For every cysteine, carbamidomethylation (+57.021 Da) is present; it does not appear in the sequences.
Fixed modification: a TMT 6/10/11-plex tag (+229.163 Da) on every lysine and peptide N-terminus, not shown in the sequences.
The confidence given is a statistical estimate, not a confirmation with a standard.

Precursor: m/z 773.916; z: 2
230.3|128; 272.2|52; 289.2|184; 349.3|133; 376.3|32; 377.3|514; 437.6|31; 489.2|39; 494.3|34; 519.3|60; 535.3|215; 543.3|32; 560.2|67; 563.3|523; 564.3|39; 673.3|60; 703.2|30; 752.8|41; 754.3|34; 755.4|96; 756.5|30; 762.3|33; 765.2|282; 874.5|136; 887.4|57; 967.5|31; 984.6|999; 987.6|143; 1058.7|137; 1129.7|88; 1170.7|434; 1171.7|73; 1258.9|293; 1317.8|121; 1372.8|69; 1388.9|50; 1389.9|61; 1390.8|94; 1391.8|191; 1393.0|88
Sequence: FWPDVLAAENR, probability 0.99
Mods: only the fixed ones | Monoisotopic mass: 1545.8143 Da | Intensity explained: 83% | Backbone bonds with an ion: 9 of 10 | Organism: Paratrimastix pyriformis
Fragment annotation:
y2-NH3 272.2
y2 289.2
a1 349.3
b1 377.3
y4 489.2
a2 535.3
y5-NH3 543.3
y5 560.2
b2 563.3
b2 isotope 564.3
y6 673.3
y7-H2O 754.3
y7-NH3 755.4
y7-NH3 isotope 756.5
prec-H2O^2 765.2
b5 874.5
y8 887.4
y9-NH3 967.5
y9 984.6
b6 987.6
b7 1058.7
b8 1129.7
y10 1170.7
y10 isotope 1171.7
b9 1258.9
b10 1372.8

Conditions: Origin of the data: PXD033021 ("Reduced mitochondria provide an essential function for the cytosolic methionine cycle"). The sample originates from Paratrimastix pyriformis. The peptides result from digestion with trypsin. Fragmentation: CID; instrument: Orbitrap Fusion. Fragment m/z values are accurate only to about 0.5.